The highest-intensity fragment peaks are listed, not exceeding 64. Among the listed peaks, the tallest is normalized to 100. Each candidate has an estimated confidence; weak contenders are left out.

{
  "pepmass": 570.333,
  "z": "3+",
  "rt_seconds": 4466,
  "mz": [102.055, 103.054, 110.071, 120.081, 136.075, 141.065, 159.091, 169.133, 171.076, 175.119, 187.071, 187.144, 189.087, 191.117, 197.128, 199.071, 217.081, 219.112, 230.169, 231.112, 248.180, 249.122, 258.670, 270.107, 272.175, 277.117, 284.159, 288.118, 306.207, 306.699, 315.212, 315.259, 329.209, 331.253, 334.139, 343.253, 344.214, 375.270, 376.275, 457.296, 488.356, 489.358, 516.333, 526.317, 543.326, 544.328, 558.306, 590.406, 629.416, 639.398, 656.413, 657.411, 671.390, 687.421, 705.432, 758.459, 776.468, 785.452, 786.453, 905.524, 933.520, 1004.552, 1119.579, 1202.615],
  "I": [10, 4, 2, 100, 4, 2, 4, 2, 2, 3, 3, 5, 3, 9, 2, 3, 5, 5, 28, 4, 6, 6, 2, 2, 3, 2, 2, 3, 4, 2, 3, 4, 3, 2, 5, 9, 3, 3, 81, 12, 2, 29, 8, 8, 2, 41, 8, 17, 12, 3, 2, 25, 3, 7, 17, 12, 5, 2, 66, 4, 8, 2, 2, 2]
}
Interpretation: [TMT6plex]-LNSIEFADTIK[TMT6plex] [high, 99%]
Mods: a TMT 6/10/11-plex tag on the N-terminus and a TMT 6/10/11-plex tag on K11
Formula: C72[13C]8H131N15[15N]2O23
Calculated monoisotopic mass: 1707.9813 Da
Explained intensity: 87%
Organism: Mus musculus
Observed mass: 1707.977 Da
Annotated peaks: 102.055 immonium E, 120.081 immonium F, 187.071 int(AD), 189.087 int(DT-CO), 191.117 int(FA-CO), 199.071 int(DT-H2O), 217.081 int(DT), 219.112 int(FA), 230.169 whole tag, 249.122 int(EF-CO), 270.107 int(ADT-H2O), 277.117 int(EF), 288.118 int(ADT), 315.259 a1, 334.139 int(FAD), 343.253 b1, 344.214 y4-H2O²⁺, 376.275 y1, 457.296 b2, 489.358 y2, 516.333 a3, 526.317 b3-H2O, 544.328 b3, 590.406 y3, 629.416 a4, 639.398 b4-H2O, 657.411 b4, 687.421 y4-H2O, 705.432 y4, 758.459 y5-H2O, 776.468 y5, 786.453 b5, 905.524 y6-H2O, 933.520 b6, 1004.552 b7, 1119.579 b8, 1202.615 b9-H2O

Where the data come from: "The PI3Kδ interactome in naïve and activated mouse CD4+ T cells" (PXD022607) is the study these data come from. Derived from Mus musculus. Recorded for this sample: material: CD4+ T cell blasts; extract: streptavidin affinity purification; mixed: p110δ-AviTag vs control pull-down, unstimulated vs TCR-stimulated. The peptides result from digestion with trypsin. Run on Q Exactive Plus, fragmented with HCD.